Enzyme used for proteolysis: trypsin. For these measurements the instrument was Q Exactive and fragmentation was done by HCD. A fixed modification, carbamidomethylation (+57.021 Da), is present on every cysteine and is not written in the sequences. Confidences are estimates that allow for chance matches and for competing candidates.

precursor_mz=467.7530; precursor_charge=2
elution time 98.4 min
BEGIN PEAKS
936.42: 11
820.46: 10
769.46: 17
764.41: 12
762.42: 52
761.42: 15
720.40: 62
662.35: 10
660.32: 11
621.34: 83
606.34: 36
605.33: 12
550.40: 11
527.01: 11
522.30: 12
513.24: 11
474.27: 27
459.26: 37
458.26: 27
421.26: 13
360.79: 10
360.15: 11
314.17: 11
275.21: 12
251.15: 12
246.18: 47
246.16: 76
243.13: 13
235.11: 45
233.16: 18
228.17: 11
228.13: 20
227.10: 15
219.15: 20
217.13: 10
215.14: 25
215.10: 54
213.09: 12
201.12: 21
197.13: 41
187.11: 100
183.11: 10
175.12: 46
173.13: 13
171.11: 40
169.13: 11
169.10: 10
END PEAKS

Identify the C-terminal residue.
Arginine, written R.

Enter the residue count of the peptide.
Residue count: 8.

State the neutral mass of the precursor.
The calculation (m/z − 1.00728) × 2 returns 933.491 Da.

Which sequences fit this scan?
DVVFLDAR - 98%

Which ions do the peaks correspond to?
- y_1, 175.12
- a_2, 187.11
- b_2, 215.10
- y_2, 246.16
- b_3, 314.17
- y_4, 474.27
- y_5, 621.34
- y_6, 720.40

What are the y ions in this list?
y1, y2, y4, y5 and y6.

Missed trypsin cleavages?
None were missed.